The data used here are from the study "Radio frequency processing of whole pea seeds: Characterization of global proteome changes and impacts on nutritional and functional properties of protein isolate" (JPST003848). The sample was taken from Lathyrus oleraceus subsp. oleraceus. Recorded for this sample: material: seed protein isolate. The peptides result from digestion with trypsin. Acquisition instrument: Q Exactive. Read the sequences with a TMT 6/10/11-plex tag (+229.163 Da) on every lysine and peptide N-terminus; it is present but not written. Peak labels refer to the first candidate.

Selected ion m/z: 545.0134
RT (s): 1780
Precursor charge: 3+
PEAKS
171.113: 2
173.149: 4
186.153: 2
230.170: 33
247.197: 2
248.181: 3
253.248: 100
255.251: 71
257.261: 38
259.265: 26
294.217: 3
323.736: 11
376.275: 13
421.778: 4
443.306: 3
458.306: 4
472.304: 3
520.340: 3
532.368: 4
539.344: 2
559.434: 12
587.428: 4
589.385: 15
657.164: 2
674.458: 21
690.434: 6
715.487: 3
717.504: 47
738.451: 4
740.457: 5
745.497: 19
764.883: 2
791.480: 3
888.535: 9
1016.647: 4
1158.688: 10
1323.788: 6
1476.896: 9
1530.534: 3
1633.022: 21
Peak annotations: 717.504 = a3, 230.170 = intact tag, 674.458 = b2, 1633.022 = p, 745.497 = b3, 589.385 = y4, 376.275 = y1, 559.434 = a1, 1158.688 = b8, 888.535 = y7, 690.434 = y5, 587.428 = b1, 421.778 = b4^2+, 532.368 = y3, 294.217 = b1^2+, 791.480 = y6, 472.304 = b5^2+
Sequence: KSAPTTGGVK
ID confidence: 99%
Other contenders: none
PTMs: only the fixed ones
Mass error: +0.3 ppm
Bond coverage: 9 of 9
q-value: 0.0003
Observed mass: 1632.018 Da